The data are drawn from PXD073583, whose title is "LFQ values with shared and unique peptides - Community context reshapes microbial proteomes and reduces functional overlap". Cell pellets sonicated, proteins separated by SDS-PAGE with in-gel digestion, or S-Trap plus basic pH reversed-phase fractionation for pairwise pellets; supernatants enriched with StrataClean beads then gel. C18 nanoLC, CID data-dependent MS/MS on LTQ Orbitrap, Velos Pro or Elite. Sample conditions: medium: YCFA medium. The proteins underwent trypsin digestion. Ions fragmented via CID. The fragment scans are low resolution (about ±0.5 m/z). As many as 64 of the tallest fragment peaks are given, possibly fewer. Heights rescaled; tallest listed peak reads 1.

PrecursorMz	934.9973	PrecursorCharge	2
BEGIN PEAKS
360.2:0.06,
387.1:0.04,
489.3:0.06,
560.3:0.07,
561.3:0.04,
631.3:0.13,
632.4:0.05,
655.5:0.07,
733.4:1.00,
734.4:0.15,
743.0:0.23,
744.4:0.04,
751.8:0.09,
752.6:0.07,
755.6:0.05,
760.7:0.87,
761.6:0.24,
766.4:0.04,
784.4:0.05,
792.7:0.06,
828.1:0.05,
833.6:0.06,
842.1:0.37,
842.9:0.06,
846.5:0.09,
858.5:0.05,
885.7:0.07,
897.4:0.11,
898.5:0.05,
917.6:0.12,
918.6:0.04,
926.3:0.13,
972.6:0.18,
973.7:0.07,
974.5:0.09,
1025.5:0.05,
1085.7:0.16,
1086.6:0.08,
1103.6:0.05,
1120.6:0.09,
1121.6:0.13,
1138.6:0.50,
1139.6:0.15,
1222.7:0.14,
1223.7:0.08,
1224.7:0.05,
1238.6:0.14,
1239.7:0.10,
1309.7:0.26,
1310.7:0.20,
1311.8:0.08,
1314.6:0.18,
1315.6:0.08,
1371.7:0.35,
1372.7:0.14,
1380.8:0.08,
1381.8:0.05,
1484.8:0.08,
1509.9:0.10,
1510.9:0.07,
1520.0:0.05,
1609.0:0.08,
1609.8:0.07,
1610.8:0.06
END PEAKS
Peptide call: VSYPISHINNIAAEVNK - almost certain, 99%
Chemical formula: C83H133N23O26 | Error: +0.4 ppm | Share of listed intensity explained: 44% | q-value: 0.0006 | Source protein: Phosphoenolpyruvate carboxykinase (ATP) (pckA, A0A1M6AEM9) | Position in protein: 328-344 | Taxon: Butyrivibrio fibrisolvens | Neutral mass: 1867.980 Da | Order taken from the database: P4-S6, N16-K17
Fragment assignments: 360.2 is y3, 489.3 is y4, 631.3 is y6, 632.4 is y6 isotope, 744.4 is y7, 760.7 is y14++, 766.4 is b7-H2O, 784.4 is b7, 842.1 is y15++, 858.5 is y8, 885.7 is y16++, 897.4 is b8, 898.5 is b8 isotope, 926.3 is precursor-H2O++, 972.6 is y9, 973.7 is y9 isotope, 1085.7 is y10, 1086.6 is y10 isotope, 1222.7 is y11, 1223.7 is y11 isotope, 1238.6 is b11, 1239.7 is b11 isotope, 1309.7 is y12 or b12, 1380.8 is b13, 1381.8 is b13 isotope, 1509.9 is b14, 1510.9 is b14 isotope, 1520.0 is y14, 1609.0 is b15, 1609.8 is b15 isotope